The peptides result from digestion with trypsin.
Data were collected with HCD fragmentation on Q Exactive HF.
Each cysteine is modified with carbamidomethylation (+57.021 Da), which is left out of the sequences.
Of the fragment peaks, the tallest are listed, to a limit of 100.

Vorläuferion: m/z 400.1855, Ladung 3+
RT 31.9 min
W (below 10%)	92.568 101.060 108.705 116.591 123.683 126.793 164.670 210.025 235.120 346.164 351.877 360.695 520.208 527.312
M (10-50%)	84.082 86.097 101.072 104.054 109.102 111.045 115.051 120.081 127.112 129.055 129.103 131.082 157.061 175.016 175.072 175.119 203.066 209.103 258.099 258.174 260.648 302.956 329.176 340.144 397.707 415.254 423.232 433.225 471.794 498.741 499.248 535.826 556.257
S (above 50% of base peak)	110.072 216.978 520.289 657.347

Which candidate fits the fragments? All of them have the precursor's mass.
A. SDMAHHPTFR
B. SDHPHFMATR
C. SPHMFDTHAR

A: SDMAHHPTFR.

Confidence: almost certain
Interpreted peaks: 175.119 [y1] | 423.232 [y3] | 520.289 [y4] | 260.648 [y4^2] | 657.347 [y5] | 329.176 [y5^2] | 397.707 [y6^2] | 433.225 [y7^2] | 498.741 [y8^2] | 556.257 [y9^2] | 203.066 [b2] | 175.072 [a2] | 209.103 [int AH] | 235.120 [int HP] | 340.144 [int MAH] | 346.164 [int AHH] | 104.054 [M immonium] | 110.072 [H immonium] | 120.081 [F immonium]